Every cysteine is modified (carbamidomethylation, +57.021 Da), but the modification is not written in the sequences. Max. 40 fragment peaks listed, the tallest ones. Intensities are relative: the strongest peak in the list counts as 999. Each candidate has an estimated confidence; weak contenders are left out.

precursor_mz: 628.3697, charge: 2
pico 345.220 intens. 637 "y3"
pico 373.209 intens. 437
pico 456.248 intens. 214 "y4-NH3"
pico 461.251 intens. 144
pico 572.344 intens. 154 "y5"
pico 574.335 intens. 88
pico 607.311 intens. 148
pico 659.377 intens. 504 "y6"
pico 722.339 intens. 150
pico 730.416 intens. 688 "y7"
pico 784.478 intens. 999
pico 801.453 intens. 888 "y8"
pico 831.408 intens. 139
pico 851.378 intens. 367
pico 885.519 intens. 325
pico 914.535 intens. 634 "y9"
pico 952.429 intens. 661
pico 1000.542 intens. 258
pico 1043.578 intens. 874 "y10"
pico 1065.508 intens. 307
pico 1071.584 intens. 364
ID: VLELAASVQPTK
Certainty: 99%
Competing matches: -
Mods: none; Formula: C56H98N14O18; Precursor error: +5.2 ppm; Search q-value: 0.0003
Probable second peptide in the scan: TSLTEDFSPEK [z=2] - 373.21 [y3] | 607.31 [y5] | 722.34 [y6] | 851.38 [y7] | 952.43 [y8]

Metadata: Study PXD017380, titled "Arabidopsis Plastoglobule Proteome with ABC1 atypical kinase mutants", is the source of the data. The sample was obtained from Arabidopsis thaliana. Conditions of this sample: strain: Col-0; time: 2.5 weeks growth; medium: soil, 16 hour photoperiod. Protease used: trypsin. Mass spectrometer used: Q Exactive.